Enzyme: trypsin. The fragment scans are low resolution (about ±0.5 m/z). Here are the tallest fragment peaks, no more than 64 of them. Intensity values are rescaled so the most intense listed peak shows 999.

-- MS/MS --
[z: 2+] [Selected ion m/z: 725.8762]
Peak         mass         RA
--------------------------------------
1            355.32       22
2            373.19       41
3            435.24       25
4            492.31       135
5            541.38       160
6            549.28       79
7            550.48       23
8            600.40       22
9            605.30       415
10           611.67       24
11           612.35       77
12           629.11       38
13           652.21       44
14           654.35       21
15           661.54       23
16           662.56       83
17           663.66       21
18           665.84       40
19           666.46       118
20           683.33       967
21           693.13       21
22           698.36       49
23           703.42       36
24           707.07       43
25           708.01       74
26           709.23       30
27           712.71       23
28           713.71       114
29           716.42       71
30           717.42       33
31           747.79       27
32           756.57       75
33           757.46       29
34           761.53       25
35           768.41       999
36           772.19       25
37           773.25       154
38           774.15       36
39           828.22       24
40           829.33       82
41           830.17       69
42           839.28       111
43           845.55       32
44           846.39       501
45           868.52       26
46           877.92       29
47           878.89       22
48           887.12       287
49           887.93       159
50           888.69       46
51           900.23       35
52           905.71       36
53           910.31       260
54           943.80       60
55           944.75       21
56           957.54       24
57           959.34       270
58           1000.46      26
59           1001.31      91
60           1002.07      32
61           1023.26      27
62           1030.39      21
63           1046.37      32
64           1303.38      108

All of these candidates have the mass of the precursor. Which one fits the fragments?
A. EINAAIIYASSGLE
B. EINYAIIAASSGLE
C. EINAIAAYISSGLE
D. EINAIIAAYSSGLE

C, sequence EINAIAAYISSGLE.

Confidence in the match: 99%
Matched peaks: y5 at 492.31, y6 at 605.30, y7 at 768.41, y8 at 839.28, y9 at 910.31, b5 at 541.38, b6 at 612.35, b7 at 683.33, b8 at 846.39, b9 at 959.34, b10 at 1046.37, b7-NH3 at 666.46, b8-NH3 at 829.33